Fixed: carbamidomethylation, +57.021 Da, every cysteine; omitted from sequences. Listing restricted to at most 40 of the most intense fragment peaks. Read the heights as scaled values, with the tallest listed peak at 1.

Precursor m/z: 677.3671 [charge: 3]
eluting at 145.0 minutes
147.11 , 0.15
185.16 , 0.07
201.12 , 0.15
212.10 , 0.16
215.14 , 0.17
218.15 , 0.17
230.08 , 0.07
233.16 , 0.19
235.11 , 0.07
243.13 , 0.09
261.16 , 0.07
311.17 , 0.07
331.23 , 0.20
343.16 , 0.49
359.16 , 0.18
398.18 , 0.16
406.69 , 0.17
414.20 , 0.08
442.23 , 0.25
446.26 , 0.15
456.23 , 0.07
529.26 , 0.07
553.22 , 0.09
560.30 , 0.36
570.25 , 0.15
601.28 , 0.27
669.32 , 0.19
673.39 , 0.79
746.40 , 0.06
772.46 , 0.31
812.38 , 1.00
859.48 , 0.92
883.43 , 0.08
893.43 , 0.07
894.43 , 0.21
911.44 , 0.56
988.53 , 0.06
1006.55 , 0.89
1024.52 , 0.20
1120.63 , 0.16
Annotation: 147.11 is y1 | 201.12 is y2-NH3 | 212.10 is internal PN | 215.14 is a2 | 218.15 is y2 | 230.08 is internal ND | 233.16 is internal LF-CO | 235.11 is internal FS | 243.13 is b2 | 261.16 is internal LF | 311.17 is internal PNV | 331.23 is y3 | 343.16 is internal IND | 359.16 is internal KDD | 398.18 is b7-NH3++ | 406.69 is b7++ | 414.20 is internal NDLA | 442.23 is internal VIND | 446.26 is y4 | 456.23 is b8++ | 560.30 is y5 | 601.28 is b5 | 673.39 is y6 | 772.46 is y7 | 812.38 is b7 | 859.48 is y8 | 893.43 is b8-H2O | 911.44 is b8 | 1006.55 is y9 | 1024.52 is b9
Top candidate: LEKDDPNVLFSVINDLAK
Certainty: confident
Alternative assignments: none close
PTMs: none | Chemical formula: C91H148N22O30 | Theoretical neutral mass: 2029.0732 Da | Intensity explained: 88% | Bonds covered: 13 of 17 | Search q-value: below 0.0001

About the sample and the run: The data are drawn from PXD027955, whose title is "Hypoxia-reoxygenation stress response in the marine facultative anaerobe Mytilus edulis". Species sampled: Mytilus edulis. Recorded for this sample: material: digestive gland mitochondria; extract: phosphoprotein enrichment; treatment: normoxic control. Proteins were digested with trypsin. MS/MS acquired on Q Exactive.